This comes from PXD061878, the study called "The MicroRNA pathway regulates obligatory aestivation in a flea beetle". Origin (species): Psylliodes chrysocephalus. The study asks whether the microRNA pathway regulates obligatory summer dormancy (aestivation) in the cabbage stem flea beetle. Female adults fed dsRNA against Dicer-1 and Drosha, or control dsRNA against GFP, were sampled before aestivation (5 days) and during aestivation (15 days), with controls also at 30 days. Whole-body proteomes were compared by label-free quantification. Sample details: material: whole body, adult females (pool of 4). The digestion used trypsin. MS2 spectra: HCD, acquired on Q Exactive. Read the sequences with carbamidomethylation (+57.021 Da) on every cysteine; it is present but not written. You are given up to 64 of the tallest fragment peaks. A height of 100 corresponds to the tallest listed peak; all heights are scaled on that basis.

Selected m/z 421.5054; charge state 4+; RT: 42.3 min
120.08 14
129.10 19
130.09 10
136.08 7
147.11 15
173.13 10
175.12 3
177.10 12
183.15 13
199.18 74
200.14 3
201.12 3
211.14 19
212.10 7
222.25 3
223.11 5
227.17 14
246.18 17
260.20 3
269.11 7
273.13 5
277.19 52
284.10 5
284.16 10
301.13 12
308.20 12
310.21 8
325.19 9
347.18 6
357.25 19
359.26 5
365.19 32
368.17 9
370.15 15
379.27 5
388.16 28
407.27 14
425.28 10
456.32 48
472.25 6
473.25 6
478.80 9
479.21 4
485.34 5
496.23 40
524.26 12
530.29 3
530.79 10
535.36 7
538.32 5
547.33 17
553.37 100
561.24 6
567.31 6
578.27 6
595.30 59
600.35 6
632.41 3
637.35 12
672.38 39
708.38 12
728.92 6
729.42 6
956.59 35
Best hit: LIISYHPNIFKPLK
Confidence in the match: confident
Could also be: nothing close
Mods: none
Chemical formula: C83H131N19O18
Calculated monoisotopic mass: 1681.9919 Da
Precursor mass error: +0.3 ppm
Matched intensity: 38%
Backbone bonds with an ion: 9 of 13
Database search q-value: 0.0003
Observed mass: 1681.992 Da
Marked peaks: 120.08 [immonium F] | 129.10 [y1-H2O] | 130.09 [y1-NH3] | 136.08 [immonium Y] | 147.11 [y1] | 199.18 [a2] | 227.17 [b2] | 260.20 [y2] | 308.20 [y5-NH3^2+] | 325.19 [PNI internal] | 357.25 [y3] | 370.15 [SYH-H2O internal] | 388.16 [SYH internal] | 472.25 [PNIF internal] | 478.80 [y8^2+] | 485.34 [y4] | 547.33 [y9^2+] | 600.35 [PNIFK internal] | 632.41 [y5] | 672.38 [y11^2+] | 728.92 [y12^2+] | 729.42 [y12^2+ isotope] | 956.59 [y8]